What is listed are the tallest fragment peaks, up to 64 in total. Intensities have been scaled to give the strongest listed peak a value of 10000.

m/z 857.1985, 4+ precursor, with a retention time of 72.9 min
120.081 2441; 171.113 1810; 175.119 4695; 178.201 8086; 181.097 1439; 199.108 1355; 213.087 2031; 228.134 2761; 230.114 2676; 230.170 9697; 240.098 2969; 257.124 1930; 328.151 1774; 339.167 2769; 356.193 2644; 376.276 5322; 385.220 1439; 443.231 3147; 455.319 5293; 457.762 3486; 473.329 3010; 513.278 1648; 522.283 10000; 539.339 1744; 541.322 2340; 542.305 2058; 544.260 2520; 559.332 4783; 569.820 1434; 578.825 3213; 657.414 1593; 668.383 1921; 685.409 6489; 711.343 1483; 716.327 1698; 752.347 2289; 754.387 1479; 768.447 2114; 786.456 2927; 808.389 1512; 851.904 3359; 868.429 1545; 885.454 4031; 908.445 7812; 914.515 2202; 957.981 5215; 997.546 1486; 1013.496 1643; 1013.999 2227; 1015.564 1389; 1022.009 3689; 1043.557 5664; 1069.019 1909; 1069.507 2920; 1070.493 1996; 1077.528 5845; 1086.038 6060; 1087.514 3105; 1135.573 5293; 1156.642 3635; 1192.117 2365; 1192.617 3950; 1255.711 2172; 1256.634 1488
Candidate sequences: {"K(+229.16)PTETQELVQQVLSLATQDSDNPDLRDR": 0.99}
Modified residues: a TMT 6/10/11-plex tag on K1 | Molecular formula: C141[13C]4H242N41[15N]O53 | Mass error: +0.3 ppm | Bonds covered: 17 of 27 | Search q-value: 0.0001 | Protein match: AP-1 complex subunit beta-1 (Ap1b1, O35643) | Neutral mass: 3424.765 Da | Residues the ladder does not order: K1-P2, T3-E4, L15-A16, T17-D19, S20-D21, N22-D24, L25-D27
Annotated peaks:
  175.119 y1
  559.332 y4
  885.454 y7
  443.231 y7(2+)
  1087.514 y9
  544.260 y9(2+)
  716.327 y12(2+)
  808.389 y14(2+)
  851.904 y15(2+)
  908.445 y16(2+)
  957.981 y17(2+)
  1022.009 y18(2+)
  1086.038 y19(2+)
  1135.573 y20(2+)
  1192.117 y21(2+)
  1256.634 y22(2+)
  455.319 b2
  685.409 b4
  786.456 b5
  914.515 b6
  457.762 b6(2+)
  1043.557 b7
  522.283 b7(2+)
  1156.642 b8
  578.825 b8(2+)
  1255.711 b9
  541.322 y4-18
  542.305 y4-17
  754.387 y6-17
  868.429 y7-17
  1069.507 y9-18
  1070.493 y9-17
  1013.496 y18-17(2+)
  1077.528 y19-17(2+)
  539.339 b3-17
  668.383 b4-17
  768.447 b5-18
  385.220 b5-17(2+)
  513.278 b7-18(2+)
  569.820 b8-18(2+)
  657.414 a4
  1015.564 a7
  171.113 int PT-28
  181.097 int PT-18
  199.108 int PT
  213.087 int PD
  228.134 int VQ
  230.114 int TQ
  257.124 int QQ
  328.151 int PTE
  356.193 int VQQ
  230.170 tag ion
  1013.999 y18-17(2+) 13C
  1192.617 y21(2+) 13C

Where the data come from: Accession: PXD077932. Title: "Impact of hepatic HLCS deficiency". The sample is from Mus musculus. Sample details: run type: fraction series; material: liver; genotype: Hlcs floxed; time: 24 h fasted; tmt mix: eGFP-injected control and iCre-injected Hlcs liver knockout; fraction: 5. Proteolytic enzyme: trypsin. Run on Orbitrap Fusion Lumos, fragmented with HCD.